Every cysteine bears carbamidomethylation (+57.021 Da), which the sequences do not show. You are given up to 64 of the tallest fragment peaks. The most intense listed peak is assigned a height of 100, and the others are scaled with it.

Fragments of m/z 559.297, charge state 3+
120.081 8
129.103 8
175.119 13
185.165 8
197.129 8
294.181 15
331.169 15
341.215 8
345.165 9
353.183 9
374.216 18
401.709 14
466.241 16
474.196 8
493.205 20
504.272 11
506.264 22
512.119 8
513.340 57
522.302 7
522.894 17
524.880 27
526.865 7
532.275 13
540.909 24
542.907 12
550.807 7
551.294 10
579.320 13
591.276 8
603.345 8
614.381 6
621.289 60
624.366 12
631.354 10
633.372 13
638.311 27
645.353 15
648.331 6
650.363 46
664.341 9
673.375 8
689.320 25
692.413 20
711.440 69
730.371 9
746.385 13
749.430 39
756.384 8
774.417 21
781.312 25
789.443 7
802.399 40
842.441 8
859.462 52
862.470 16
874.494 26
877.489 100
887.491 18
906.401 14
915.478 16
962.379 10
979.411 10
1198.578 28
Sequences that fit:
- ALPPVPDDCPTPLGVK - probable
Modified residues: only the fixed ones | Formula: C75H122N18O23S | Explained intensity: 16% | From protein: Prostaglandin G/H synthase 2 (PTGS2, P35354)
Annotation: 513.340 [y5], 614.381 [y6], 711.440 [y7], 1198.578 [y11], 746.385 [y14 2+], 129.103 [y1-H2O], 591.276 [y11-NH3 2+]

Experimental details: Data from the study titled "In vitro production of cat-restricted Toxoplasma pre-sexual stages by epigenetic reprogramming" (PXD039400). Organisms in this study: Homo sapiens and Toxoplasma gondii RH. Sample conditions: strain: RH AP2XII-1 mAID / AP2XI-2 mAID; material: infected human foreskin fibroblast cells; genotype: AP2XII-1 and AP2XI-2 conditional double knockdown (auxin-inducible degron); treatment: indole-3-acetic acid (AP2 depletion); time: 48 h; medium: DMEM with 10% fetal bovine serum. The enzyme used for digestion was trypsin. Instrument = Q Exactive HF.